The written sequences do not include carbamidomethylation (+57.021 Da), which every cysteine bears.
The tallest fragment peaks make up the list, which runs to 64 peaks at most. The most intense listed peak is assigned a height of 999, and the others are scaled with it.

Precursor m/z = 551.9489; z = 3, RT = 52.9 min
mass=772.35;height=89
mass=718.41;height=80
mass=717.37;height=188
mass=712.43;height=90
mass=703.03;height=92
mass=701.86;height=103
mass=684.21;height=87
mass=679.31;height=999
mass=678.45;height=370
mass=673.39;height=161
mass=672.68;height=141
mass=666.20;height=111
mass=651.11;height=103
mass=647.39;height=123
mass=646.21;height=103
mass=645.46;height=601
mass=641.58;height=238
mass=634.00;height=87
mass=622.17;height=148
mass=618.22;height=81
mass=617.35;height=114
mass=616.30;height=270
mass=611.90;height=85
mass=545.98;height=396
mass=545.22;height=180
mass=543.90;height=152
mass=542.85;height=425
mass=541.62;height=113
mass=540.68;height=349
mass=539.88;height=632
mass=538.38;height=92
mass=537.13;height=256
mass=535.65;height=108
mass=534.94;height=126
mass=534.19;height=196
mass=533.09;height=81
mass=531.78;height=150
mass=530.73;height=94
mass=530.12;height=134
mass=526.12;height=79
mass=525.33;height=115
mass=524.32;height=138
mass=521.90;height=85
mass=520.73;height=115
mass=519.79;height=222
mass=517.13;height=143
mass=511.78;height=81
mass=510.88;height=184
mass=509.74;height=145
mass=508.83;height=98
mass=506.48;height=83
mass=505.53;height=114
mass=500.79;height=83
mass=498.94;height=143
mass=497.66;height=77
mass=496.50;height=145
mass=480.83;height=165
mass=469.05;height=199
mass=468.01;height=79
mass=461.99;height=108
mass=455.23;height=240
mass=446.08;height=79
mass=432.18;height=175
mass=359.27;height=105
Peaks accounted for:
432.18: y4
545.22: y5
616.30: y6
717.37: y7
359.27: y7^2+
519.79: b9^2+
611.90: b11^2+
647.39: b12^2+
468.01: y13-H2O^3+
545.98: precursor-H2O^3+
617.35: y6 iso1
718.41: y7 iso1
Peptide call: YAHM(ox)VN(deam)GFTALALTK (90%)
Formula: C75H116N18O22S
Calculated monoisotopic mass: 1652.8232 Da
Precursor error: +1.0 ppm
Cleavages seen: 5 of 14
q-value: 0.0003
Residues the ladder does not order: Y1-F8, L13-K15

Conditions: The protease used was trypsin. Fragmentation: CID. Fragment masses are of low resolution, good to about 0.5 m/z.